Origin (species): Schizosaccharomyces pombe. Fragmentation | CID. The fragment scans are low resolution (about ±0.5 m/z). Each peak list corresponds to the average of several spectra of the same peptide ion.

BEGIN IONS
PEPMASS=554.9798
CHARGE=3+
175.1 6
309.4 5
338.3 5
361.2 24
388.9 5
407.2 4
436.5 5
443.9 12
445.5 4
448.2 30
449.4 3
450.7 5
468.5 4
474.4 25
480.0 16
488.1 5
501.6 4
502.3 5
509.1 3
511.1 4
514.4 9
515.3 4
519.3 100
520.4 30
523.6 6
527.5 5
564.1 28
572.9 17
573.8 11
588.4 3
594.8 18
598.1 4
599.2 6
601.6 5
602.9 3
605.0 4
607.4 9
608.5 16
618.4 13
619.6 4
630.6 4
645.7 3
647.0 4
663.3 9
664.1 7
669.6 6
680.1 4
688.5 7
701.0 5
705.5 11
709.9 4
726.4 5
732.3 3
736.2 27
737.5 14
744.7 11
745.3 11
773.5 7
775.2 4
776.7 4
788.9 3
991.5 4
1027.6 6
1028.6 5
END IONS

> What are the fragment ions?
[(448.2, "y3"), (519.3, "y4"), (618.4, "y5"), (705.5, "y6"), (388.9, "y7++"), (445.5, "y8++"), (663.3, "y12++"), (338.3, "b3"), (480.0, "b9++"), (572.9, "b11++"), (608.5, "b12++"), (514.4, "b10-H2O++"), (564.1, "b11-H2O++"), (736.2, "b14-H2O++ or y13-H2O++"), (744.7, "b14++ or y13++"), (449.4, "y3 iso1"), (520.4, "y4 iso1"), (619.6, "y5 iso1")]

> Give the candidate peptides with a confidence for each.
SSYLPLILASVAC(cam)IR, confident

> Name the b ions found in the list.
b3, b9, b11 and b12.

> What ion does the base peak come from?
The signal at m/z 519.3 is annotated y4: the last 4 residues (ACIR), charge 1+.